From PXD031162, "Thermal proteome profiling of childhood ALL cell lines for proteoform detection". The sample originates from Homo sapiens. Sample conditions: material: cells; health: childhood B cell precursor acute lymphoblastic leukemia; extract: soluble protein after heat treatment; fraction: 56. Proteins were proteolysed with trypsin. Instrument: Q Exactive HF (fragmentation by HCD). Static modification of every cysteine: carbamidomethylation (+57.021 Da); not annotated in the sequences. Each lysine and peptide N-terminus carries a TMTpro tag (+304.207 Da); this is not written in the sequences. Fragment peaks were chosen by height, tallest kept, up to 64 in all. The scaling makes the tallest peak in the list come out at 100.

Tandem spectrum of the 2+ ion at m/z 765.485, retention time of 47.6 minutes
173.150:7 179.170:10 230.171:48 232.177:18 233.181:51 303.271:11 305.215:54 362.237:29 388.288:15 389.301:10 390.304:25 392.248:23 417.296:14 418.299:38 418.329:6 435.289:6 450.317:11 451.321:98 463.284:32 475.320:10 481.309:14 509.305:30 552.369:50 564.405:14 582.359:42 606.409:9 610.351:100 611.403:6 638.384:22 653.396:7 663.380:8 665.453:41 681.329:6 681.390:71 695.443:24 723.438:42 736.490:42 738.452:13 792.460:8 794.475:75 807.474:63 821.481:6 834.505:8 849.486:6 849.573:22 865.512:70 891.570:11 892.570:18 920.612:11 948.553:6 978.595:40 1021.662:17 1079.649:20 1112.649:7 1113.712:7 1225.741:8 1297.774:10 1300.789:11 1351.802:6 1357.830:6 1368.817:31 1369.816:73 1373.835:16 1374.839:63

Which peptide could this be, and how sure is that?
{"GFTALALTK": "99%"}

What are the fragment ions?
610.35  b3
451.32  y1
794.48  b5
681.39  b4
865.51  b6
305.22  intact tag
552.37  y2
736.49  y4
582.36  a3
665.45  y3
978.60  b7
509.31  b2
362.24  b1
849.57  y5
1079.65  b8
1021.66  y7
481.31  a2
920.61  y6
663.38  b4-H2O
653.40  a4

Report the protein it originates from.
Adenylosuccinate synthetase isozyme 2 (ADSS2, P30520), residues 354 to 362; it is shared, with other genes numbering 1.

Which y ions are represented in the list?
y1, y2, y3, y4, y5, y6 and y7.

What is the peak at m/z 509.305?
The peak at m/z 509.305 belongs to b2, i.e. the first 2 residues (GF), charge 1+.